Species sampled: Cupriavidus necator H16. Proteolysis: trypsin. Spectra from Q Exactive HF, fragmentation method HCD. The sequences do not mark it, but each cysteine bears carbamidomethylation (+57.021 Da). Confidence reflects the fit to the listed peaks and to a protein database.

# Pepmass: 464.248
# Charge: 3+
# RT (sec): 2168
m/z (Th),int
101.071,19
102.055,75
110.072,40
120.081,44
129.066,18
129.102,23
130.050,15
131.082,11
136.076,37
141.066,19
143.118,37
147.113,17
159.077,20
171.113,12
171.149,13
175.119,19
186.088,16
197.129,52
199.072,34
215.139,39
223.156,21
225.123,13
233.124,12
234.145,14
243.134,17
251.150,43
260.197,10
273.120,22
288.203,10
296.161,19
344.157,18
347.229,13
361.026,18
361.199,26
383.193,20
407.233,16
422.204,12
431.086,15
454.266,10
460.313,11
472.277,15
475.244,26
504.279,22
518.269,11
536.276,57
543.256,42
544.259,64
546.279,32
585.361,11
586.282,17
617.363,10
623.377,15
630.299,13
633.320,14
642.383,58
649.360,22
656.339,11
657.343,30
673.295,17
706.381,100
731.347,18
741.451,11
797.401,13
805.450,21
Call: EIASGQVGIEM[+15.9949]LK
Confidence: confident
Other candidates: none
Modifications: oxidation on M11; Chemical formula: C59H103N15O21S; Calculated mass: 1389.7174 Da; Bond coverage: 8 of 12; From protein: DNA-directed RNA polymerase subunit omega (rpoZ, Q0KD22); Position in protein: 51-63; Protein's organism: Cupriavidus necator; Precursor neutral mass: 1389.722 Da; Order not shown by the fragments: E1-I2, A3-Q6
Annotation:
147.113 → y1
260.197 → y2
407.233 → y3
536.276 → y4
649.360 → y5
706.381 → y6
805.450 → y7
243.134 → b2
586.282 → b6
129.102 → y1-H2O
472.277 → y4-CH4SO
518.269 → y4-H2O
585.361 → y5-CH4SO
642.383 → y6-CH4SO
741.451 → y7-CH4SO
225.123 → b2-H2O
296.161 → b3-H2O
383.193 → b4-H2O
102.055 → a1
215.139 → a2
273.120 → internal-SGQ
344.157 → internal-ASGQ
101.071 → Imm-Q